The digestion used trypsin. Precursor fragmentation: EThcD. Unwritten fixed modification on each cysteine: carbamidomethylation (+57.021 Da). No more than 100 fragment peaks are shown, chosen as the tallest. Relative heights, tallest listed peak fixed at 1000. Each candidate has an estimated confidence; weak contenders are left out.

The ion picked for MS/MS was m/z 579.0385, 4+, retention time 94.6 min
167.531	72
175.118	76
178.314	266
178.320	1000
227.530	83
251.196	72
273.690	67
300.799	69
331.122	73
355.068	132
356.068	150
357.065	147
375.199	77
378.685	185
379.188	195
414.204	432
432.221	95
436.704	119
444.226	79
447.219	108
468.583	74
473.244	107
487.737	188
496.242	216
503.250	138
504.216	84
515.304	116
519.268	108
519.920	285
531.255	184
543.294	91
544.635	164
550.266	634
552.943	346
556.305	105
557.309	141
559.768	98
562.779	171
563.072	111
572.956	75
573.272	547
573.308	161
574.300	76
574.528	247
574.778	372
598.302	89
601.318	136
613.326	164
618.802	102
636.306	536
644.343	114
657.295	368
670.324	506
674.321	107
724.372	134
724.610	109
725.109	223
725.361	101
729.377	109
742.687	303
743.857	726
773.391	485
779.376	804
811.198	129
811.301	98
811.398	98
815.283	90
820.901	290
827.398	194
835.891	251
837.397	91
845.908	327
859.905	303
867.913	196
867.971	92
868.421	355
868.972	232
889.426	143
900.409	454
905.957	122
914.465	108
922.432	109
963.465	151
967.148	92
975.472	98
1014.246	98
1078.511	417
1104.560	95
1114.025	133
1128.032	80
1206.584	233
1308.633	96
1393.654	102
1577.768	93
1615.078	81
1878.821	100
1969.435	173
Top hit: AHYDGIVAFSQTDFTEDLKR (confidence 90%)
Mods: none | Elemental formula: C103H153N27O34 | Matched intensity: 44% | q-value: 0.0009 | Precursor neutral mass: 2312.125 Da | Stretches of unproven order: H2-Y3, G5-I6, T12-T15, D17-K19
Fragment ions: 175.12 y1 +R, 562.78 y9^2+, 670.32 y11^2+ +SQ, 447.22 y11^3+, 743.86 y12^2+ +F, 496.24 y12^3+, 779.38 y13^2+ +A, 519.92 y13^3+, 552.94 y14^3+ +V, 515.30 z4, 644.34 z5 +E, 618.80 z10^2+, 820.90 z14^2+, 905.96 z16^2+ +GI, 963.47 z17^2+ +D, 742.69 z19^3+ +HY, 657.30 b6, 378.69 b7^2+ +V, 827.40 b8 +A, 414.20 b8^2+, 487.74 b9^2+ +F, 531.26 b10^2+ +S, 504.22 c4, 674.32 c6 +GI, 773.39 c7 +V, 1206.58 c11, 835.89 c15^2+, 900.41 c16^2+ +E, 503.25 y8-H2O^2+, 574.53 p-H2O^4+, 574.78 p-NH3^4+